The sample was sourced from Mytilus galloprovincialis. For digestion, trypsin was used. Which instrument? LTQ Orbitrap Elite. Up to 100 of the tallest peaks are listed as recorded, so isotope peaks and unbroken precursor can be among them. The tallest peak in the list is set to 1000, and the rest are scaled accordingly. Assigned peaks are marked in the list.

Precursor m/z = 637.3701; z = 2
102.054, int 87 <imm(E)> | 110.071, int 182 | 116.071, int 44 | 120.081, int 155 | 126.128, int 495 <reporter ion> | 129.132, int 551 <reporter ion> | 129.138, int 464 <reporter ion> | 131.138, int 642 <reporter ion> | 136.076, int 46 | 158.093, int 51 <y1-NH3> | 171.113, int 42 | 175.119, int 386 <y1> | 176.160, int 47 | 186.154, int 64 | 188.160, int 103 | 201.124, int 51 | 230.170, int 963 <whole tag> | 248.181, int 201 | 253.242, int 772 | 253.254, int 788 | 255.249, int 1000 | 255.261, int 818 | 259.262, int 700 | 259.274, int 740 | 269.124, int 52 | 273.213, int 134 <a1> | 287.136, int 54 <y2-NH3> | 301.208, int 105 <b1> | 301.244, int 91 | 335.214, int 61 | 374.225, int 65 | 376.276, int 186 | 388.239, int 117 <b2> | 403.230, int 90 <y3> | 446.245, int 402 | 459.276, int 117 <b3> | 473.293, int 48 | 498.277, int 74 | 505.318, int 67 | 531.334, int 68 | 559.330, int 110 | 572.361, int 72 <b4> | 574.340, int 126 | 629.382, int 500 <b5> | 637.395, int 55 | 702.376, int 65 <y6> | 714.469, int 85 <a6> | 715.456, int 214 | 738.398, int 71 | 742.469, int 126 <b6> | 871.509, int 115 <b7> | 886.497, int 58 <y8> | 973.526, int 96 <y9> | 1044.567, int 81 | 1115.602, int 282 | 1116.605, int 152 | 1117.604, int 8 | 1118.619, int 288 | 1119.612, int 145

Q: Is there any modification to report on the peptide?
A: Yes. Reportable: a TMT 6/10/11-plex tag on the N-terminus.

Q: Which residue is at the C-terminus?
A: Arginine, written R.

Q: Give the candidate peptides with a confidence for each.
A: (tmt)-ASALGIEVER, confident

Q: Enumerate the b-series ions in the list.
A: b1, b2, b3, b4, b5, b6 and b7.